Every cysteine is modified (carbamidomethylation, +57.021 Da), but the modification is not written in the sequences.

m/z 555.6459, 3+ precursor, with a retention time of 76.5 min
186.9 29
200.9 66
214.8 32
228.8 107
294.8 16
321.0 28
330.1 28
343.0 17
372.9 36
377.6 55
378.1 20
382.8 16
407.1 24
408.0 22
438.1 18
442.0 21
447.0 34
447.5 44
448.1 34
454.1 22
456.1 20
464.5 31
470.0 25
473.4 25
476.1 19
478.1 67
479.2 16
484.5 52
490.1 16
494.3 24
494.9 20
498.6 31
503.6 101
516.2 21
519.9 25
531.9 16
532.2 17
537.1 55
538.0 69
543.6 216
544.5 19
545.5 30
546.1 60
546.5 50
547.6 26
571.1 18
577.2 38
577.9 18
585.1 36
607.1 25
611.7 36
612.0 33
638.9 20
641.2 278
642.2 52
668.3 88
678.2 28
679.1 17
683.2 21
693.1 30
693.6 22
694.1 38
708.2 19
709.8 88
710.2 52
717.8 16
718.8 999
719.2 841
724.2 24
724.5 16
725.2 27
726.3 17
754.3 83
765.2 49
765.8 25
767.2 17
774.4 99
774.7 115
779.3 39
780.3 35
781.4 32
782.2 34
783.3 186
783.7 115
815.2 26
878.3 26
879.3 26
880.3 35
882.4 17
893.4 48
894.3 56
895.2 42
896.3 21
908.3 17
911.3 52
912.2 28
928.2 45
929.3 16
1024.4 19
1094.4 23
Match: VETLKPDGAIYAFLK (65%); else VETLKPDGALYAFLK (30%)
The sequence fits with Ile and with Leu.
Observed mass: 1663.916 Da
Annotated peaks, taking the likeliest candidate:
407.1  y3 +FLK
478.1  y4 +A
641.2  y5 +Y
754.3  y6 +I
882.4  y8 +GA
611.7  y11²⁺ +KPD
718.8  y13²⁺ +TL
783.7  y14²⁺ +E
228.8  b2 +VE
330.1  b3 +T
668.3  b6 +LKP
911.3  b9 +DGA
456.1  b9²⁺
709.8  y13-H2O²⁺
774.4  y14-H2O²⁺
893.4  b9-H2O
503.6  b10-H2O²⁺
479.2  y4 13C
642.2  y5 13C
912.2  b9 13C

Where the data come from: The sample was obtained from Rhizobium cf. leguminosarum. Recorded for this sample: material: whole cell lysate; treatment: sulfoquinovose. For digestion, trypsin was used. Instrument: LTQ Orbitrap Elite (fragmentation by CID). Fragment masses are of low resolution, good to about 0.5 m/z.